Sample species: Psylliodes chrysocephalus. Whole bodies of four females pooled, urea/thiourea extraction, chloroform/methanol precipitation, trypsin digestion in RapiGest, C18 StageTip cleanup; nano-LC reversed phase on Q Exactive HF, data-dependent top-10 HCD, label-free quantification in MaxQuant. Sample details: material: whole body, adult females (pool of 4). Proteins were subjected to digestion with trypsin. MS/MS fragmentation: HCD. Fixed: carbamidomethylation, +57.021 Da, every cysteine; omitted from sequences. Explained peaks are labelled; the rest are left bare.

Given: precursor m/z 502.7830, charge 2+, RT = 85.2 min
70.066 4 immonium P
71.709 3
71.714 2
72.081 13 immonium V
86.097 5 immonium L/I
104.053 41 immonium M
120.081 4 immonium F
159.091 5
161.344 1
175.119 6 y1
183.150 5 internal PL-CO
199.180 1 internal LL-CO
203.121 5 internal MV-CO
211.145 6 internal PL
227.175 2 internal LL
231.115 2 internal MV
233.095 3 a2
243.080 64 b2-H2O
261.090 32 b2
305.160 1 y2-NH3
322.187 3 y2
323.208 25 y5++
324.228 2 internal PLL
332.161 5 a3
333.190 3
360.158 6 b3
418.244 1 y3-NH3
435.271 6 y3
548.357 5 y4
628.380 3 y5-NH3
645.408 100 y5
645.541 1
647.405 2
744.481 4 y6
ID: (ac)-SMVPLLFR
Probability: 0.99
Mods: acetylation on the N-terminus
Calculated monoisotopic mass: 1003.5525 Da
Precursor mass error: -1.0 ppm
Backbone bonds with an ion: 6 of 7
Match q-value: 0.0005
Source protein: SHSP domain-containing protein (PSYICH_LOCUS8704, A0A9P0GCU5)
Protein's organism: Psylliodes chrysocephalus
Order taken from the database: S1-M2